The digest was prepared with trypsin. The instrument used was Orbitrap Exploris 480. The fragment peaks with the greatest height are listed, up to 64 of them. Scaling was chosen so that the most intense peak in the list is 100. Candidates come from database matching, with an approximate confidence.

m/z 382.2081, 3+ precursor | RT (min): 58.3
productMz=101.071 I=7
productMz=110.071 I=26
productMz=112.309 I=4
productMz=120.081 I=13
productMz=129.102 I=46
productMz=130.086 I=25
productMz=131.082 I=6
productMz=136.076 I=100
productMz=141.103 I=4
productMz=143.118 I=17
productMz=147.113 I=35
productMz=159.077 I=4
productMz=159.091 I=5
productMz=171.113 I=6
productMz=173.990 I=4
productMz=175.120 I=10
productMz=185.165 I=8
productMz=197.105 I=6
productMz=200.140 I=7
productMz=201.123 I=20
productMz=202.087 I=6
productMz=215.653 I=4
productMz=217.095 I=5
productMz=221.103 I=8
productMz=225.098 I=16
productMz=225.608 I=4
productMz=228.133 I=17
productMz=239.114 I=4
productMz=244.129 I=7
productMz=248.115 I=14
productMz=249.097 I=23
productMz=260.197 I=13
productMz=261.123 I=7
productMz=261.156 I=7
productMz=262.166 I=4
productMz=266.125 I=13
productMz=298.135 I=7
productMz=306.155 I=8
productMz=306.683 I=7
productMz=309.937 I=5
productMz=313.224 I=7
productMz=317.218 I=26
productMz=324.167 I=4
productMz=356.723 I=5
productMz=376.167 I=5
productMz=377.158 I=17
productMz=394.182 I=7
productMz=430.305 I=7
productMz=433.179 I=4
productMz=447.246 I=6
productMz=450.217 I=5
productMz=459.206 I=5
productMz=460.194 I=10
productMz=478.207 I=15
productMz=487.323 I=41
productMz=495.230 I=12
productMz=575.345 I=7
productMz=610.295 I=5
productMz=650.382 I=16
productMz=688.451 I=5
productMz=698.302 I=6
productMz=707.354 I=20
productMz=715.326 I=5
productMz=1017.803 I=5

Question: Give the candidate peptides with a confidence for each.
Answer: {"QHQTYGLGIK": "confident"}

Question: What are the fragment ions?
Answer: {"147.113": "y1", "260.197": "y2", "317.218": "y3", "430.305": "y4", "215.653": "y4 2+", "487.323": "y5", "650.382": "y6", "266.125": "b2", "394.182": "b3", "495.230": "b4", "248.115": "b4 2+", "715.326": "b6", "129.102": "y1-H2O", "130.086": "y1-NH3", "249.097": "b2-NH3", "376.167": "b3-H2O", "377.158": "b3-NH3", "478.207": "b4-NH3", "239.114": "b4-H2O 2+", "101.071": "a1", "143.118": "int. GL-CO", "171.113": "int. GL", "228.133": "int. GLG", "110.071": "imm H", "136.076": "imm Y"}

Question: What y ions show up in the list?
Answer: y1, y2, y3, y4, y5 and y6.

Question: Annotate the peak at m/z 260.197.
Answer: m/z 260.197, ion y2, the last 2 residues (IK), charge 1+.